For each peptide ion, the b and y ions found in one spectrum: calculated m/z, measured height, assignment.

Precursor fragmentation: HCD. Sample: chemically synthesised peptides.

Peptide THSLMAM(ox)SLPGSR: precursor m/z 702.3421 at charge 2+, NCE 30
175.119|13 "y1"
239.114|100 "b2"
326.146|25 "b3"
416.225|35 "y4"
439.230|10 "b4"
529.309|6 "y5"
570.270|10 "b5"
616.341|12 "y6"
641.308|6 "b6"
651.818|21 "y12(2+)"
763.377|12 "y7"
788.343|4 "b7"
834.414|23 "y8"
965.454|23 "y9"
988.459|6 "b9"
1078.538|21 "y10"
1165.570|65 "y11"
1229.565|2 "b12"

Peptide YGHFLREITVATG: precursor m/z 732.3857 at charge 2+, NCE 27
177.087|36 "y2"
248.124|16 "y3"
358.151|23 "b3"
452.227|12 "b7(2+)"
505.219|8 "b4"
508.769|25 "b8(2+)"
559.293|88 "b9(2+)"
608.827|74 "b10(2+)"
622.343|16 "y11(2+)"
644.346|100 "b11(2+)"
694.870|44 "b12(2+)"
846.468|12 "y8"
959.552|7 "y9"
1016.531|26 "b8"
1106.620|22 "y10"
1117.579|31 "b9"
1216.647|32 "b10"
1243.679|6 "y11"
1287.684|38 "b11"

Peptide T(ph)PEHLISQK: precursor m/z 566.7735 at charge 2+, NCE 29
147.113|26 "y1"
275.171|4 "y2"
362.203|20 "y3"
363.219|50 "y6(2+)"
408.117|2 "b3"
427.740|4 "y7(2+)"
475.287|15 "y4"
476.267|32 "y8(2+)"
588.372|10 "y5"
725.430|100 "y6"
854.473|10 "y7"
951.526|18 "y8"

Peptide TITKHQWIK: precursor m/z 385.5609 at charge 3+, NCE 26
147.113|20 "y1"
215.139|15 "b2"
260.197|6 "y2"
356.200|16 "y5(2+)"
420.248|11 "y6(2+)"
446.276|10 "y3"
448.243|2 "b7(2+)"
470.772|100 "y7(2+)"
527.314|20 "y8(2+)"
574.335|11 "y4"
711.394|52 "y5"
839.489|3 "y6"
940.536|2 "y7"

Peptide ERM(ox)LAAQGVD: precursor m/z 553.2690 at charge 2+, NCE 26
134.045|7 "y1"
233.113|15 "y2"
286.151|2 "b2"
290.135|10 "y3"
309.157|1 "b5(2+)"
344.676|3 "b6(2+)"
408.705|7 "b7(2+)"
418.193|9 "y4"
433.186|2 "b3"
437.216|57 "b8(2+)"
486.750|11 "b9(2+)"
489.230|5 "y5"
546.270|8 "b4"
560.267|2 "y6"
617.308|24 "b5"
688.345|26 "b6"
816.403|50 "b7"
873.425|100 "b8"
972.493|3 "b9"

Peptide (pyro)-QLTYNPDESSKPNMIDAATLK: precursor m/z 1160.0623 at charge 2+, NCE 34
147.113|24 "y1"
225.123|4 "b2"
260.197|24 "y2"
326.171|39 "b3"
361.245|27 "y3"
432.282|15 "y4"
489.234|16 "b4"
503.319|31 "y5"
601.334|3 "y11(2+)"
603.277|14 "b5"
618.346|23 "y6"
688.366|3 "y13(2+)"
700.330|4 "b6"
731.430|7 "y7"
752.887|5 "y14(2+)"
810.401|3 "y15(2+)"
858.927|29 "y16(2+)"
862.470|6 "y8"
915.949|8 "y17(2+)"
944.400|3 "b8"
976.513|6 "y9"
1073.566|100 "y10"
1201.661|9 "y11"
1288.693|10 "y12"
1375.725|15 "y13"
1457.654|6 "b13"
1504.768|7 "y14"
1619.795|4 "y15"
1716.847|22 "y16"
1816.806|2 "b16"
1830.890|3 "y17"

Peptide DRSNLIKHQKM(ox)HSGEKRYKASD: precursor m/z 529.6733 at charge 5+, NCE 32
134.045|34 "y1"
221.077|34 "y2"
293.651|3 "b5(2+)"
407.567|17 "b10(3+)"
426.546|17 "y11(3+)"
434.238|100 "y7(2+)"
456.579|11 "b11(3+)"
473.210|66 "b4"
475.558|9 "y12(3+)"
482.770|11 "b8(2+)"
502.265|14 "b12(3+)"
518.256|11 "y13(3+)"
527.270|26 "y9(2+)"
531.276|9 "b13(3+)"
546.799|14 "b9(2+)"
550.283|6 "b14(3+)"
560.942|6 "y14(3+)"
570.786|46 "y10(2+)"
586.294|97 "b5"
593.297|29 "b15(3+)"
606.629|57 "y15(3+)"
610.847|17 "b10(2+)"
639.315|29 "y11(2+)"
649.327|37 "y16(3+)"
687.022|9 "y17(3+)"
699.378|31 "b6"
712.833|6 "y12(2+)"
776.880|3 "y13(2+)"
827.473|14 "b7"
840.910|3 "y14(2+)"
909.439|3 "y15(2+)"

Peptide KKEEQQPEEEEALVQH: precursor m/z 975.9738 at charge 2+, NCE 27
156.077|100 "y1"
257.197|12 "b2"
284.135|58 "y2"
383.204|44 "y3"
386.240|8 "b3"
496.288|15 "y4"
515.282|15 "b4"
567.325|16 "y5"
628.294|2 "b10(2+)"
643.341|19 "b5"
692.815|5 "b11(2+)"
696.367|10 "y6"
728.334|31 "b12(2+)"
771.400|82 "b6"
784.876|40 "b13(2+)"
825.410|14 "y7"
834.410|44 "b14(2+)"
868.452|2 "b7"
898.439|80 "b15(2+)"
911.926|33 "y15(2+)"
954.453|8 "y8"
997.495|7 "b8"
1126.537|8 "b9"
1180.548|59 "y10"
1255.580|6 "b10"
1308.607|4 "y11"
1384.623|5 "b11"
1455.660|3 "b12"
1568.744|4 "b13"

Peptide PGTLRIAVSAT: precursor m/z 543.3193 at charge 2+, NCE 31
155.081|24 "b2"
256.129|54 "b3"
369.213|58 "b4"
717.425|100 "y7"
830.509|31 "y8"
931.557|19 "y9"
988.579|31 "y10"

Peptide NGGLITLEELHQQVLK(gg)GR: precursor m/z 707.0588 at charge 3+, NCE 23
172.072|8 "b2"
229.093|22 "b3"
232.140|2 "y2"
342.177|29 "b4"
455.261|10 "b5"
474.278|1 "y3"
540.307|4 "y8(2+)"
556.309|3 "b6"
587.362|3 "y4"
596.849|4 "y9(2+)"
661.370|5 "y10(2+)"
669.393|3 "b7"
686.431|2 "y5"
717.373|2 "b13(2+)"
725.892|18 "y11(2+)"
782.434|22 "y12(2+)"
814.489|1 "y6"
832.958|100 "y13(2+)"
889.500|85 "y14(2+)"
942.548|1 "y7"
946.042|12 "y15(2+)"
974.552|10 "y16(2+)"
1003.063|3 "y17(2+)"
1079.607|1 "y8"

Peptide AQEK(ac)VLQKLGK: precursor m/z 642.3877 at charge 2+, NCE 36
147.113|26 "y1"
200.103|100 "b2"
204.134|80 "y2"
317.218|55 "y3"
329.146|20 "b3"
445.313|71 "y4"
478.319|11 "y8(2+)"
499.251|44 "b4"
542.840|10 "y9(2+)"
573.372|32 "y5"
686.456|92 "y6"
711.404|6 "b6"
785.524|65 "y7"
955.630|37 "y8"
1080.641|5 "b9"
1084.672|59 "y9"

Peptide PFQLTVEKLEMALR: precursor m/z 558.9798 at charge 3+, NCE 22
245.128|40 "b2"
595.334|40 "y10(2+)"
619.323|20 "y5"
651.876|60 "y11(2+)"
715.905|100 "y12(2+)"
789.440|40 "y13(2+)"

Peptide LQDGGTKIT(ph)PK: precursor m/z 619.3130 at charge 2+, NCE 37
147.113|39 "y1"
242.150|60 "b2"
244.166|100 "y2"
357.177|18 "b3"
425.180|14 "y3"
441.228|10 "y8(2+)"
498.742|6 "y9(2+)"
538.264|12 "y4"
824.428|6 "y7"
881.449|43 "y8"
996.476|49 "y9"